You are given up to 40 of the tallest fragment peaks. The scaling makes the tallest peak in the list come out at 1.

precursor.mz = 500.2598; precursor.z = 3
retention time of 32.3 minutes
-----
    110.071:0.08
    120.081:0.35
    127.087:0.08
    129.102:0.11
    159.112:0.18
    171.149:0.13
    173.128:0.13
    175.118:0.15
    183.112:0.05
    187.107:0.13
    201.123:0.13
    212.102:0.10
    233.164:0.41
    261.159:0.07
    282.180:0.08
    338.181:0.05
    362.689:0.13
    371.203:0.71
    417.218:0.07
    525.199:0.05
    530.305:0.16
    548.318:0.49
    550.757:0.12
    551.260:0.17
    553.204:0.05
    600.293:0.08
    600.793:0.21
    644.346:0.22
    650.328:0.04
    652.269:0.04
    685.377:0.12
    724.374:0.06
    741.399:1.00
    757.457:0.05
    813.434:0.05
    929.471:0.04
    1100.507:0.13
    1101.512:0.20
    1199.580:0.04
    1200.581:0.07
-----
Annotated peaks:
175.118 → y1+ +R
338.181 → y2+ +Y
548.318 → y4+ +PL
685.377 → y5+ +H
813.434 → y6+ +Q
1100.507 → y9+ +GDD
550.757 → y9++
1199.580 → y10+ +V
600.293 → y10++
201.123 → b2+ +IS
530.305 → y4-H2O+
183.112 → b2-H2O+
282.180 → b3-H2O+
173.128 → a2+
110.071 → imm H
Interpretation: ISVVGDDQHPLYR, 0.99
Mods: none
Share of listed intensity explained: 29%
Cleavages seen: 8 of 12
Order not shown by the fragments: I1-S2, G5-D7, P10-L11

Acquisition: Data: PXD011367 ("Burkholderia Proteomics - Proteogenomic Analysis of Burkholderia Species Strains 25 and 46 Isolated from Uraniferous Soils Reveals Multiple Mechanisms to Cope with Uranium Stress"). Source species: Burkholderia sp. H5.7(2011). Experimental condition: strain: SRS-46; genome: SAMN08567954; material: cells; treatment: uranyl nitrate; dose: 1000 µM uranium; time: 1 day; medium: 4 M medium with 0.04% yeast extract. The protein sample was treated with trypsin for digestion. MS instrument: Q Exactive.